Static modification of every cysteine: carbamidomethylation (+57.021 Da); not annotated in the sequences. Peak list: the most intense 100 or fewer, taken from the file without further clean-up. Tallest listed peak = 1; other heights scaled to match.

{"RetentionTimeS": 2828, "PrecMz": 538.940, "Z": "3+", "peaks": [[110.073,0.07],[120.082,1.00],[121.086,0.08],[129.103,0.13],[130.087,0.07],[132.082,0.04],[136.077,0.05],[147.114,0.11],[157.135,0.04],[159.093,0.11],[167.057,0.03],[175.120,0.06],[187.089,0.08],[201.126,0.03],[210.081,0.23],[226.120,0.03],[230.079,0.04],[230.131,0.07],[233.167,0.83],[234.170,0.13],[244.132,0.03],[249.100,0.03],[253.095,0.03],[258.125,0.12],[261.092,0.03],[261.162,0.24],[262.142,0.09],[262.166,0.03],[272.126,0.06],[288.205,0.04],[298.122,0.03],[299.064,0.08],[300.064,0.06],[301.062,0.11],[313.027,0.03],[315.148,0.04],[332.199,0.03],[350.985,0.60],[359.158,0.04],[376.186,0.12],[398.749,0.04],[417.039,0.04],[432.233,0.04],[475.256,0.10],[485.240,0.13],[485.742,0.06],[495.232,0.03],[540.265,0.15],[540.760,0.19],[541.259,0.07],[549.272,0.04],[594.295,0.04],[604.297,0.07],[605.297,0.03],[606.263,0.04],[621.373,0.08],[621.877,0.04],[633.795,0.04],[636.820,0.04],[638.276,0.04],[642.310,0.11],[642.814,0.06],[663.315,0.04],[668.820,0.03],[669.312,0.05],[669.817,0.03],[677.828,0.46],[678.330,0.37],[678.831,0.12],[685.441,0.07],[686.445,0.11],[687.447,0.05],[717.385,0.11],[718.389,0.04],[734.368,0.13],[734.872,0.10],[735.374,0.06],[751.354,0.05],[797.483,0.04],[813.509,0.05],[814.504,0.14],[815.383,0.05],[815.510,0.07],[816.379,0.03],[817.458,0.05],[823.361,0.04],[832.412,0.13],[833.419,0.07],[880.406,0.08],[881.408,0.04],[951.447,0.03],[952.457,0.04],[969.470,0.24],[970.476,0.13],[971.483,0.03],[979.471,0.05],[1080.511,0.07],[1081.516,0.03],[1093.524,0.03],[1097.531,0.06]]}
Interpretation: FLAWQHDLEVNDK
Certainty: 99%
PTMs: none
Formula: C74H107N19O22
Calculated mass: 1613.7838 Da
Intensity explained: 68%
Backbone bonds with an ion: 12 of 12
Protein match: 5'-AMP-activated protein kinase subunit beta-1 (PRKAB1, Q9Y478)
Organism: Homo sapiens
Observed mass: 1613.798 Da
Marked peaks:
imm H	110.07
imm F	120.08
imm F M+1	121.09
y1-H2O	129.10
y1-NH3	130.09
y1	147.11
imm W	159.09
int(ND)	230.08
int(AW-CO)	230.13
a2	233.17
a2 M+1	234.17
y2-H2O	244.13
int(HD)	253.10
int(AW)	258.13
b2	261.16
y2	262.14
b2 M+1	262.17
int(WQ)	315.15
b3	332.20
y3-NH3	359.16
y3	376.19
y4	475.26
y8^2	485.24
y8^2 M+1	485.74
y9-NH3^2	540.76
y9-NH3^2 M+1	541.26
y9^2	549.27
y5	604.30
y5 M+1	605.30
y10-NH3^2	633.80
y10^2	642.31
y10^2 M+1	642.81
b11-NH3^2	668.82
y11-NH3^2	669.31
y11-NH3^2 M+1	669.82
y11^2	677.83
y11^2 M+1	678.33
y11^2 M+2	678.83
y6	717.39
y6 M+1	718.39
y12^2	734.37
y12^2 M+1	734.87
y12^2 M+2	735.37
y7-NH3	815.38
y7-NH3 M+1	816.38
y7	832.41
y7 M+1	833.42
y8	969.47
y8 M+1	970.48
y8 M+2	971.48
y9-NH3	1080.51
y9-NH3 M+1	1081.52
y9	1097.53

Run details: Organism of origin: Homo sapiens. Spectra were acquired by HCD fragmentation.